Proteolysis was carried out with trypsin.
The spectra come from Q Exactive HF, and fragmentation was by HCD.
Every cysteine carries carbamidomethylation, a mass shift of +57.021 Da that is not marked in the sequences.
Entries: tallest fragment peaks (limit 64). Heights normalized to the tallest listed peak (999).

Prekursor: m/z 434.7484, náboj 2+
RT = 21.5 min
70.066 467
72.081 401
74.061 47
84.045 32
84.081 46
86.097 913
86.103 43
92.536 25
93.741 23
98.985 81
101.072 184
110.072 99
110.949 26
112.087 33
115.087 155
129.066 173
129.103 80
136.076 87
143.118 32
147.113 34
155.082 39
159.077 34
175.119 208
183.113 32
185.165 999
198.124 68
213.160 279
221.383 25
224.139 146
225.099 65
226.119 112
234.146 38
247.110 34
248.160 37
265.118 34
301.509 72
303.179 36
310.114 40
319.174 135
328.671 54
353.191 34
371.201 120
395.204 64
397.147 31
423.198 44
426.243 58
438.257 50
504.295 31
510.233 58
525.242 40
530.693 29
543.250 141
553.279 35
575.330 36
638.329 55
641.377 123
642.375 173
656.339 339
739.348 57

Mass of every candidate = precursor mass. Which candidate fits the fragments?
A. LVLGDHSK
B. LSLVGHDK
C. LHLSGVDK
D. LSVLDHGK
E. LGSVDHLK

Best fit: A
Matched b and y fragment ions: 7 for A, 1 for B, 1 for C, 1 for D and 1 for E.

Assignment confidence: confident, 98%
What each peak is: a2+ at 185.165, imm. L/I at 86.097, imm. V at 72.081, y6+ at 656.339, b2+ at 213.160, y5+ at 543.250, y3+ at 371.201, imm. H at 110.072, y1-H2O+ at 129.103, internal HS at 225.099, y6-H2O+ at 638.329, y6++ at 328.671, imm. K-NH3 at 84.081, internal LGDH at 423.198, y5-H2O+ at 525.242, internal GDH at 310.114, y2+ at 234.146, y1+ at 147.113, y3-H2O+ at 353.191, internal GDHS at 397.147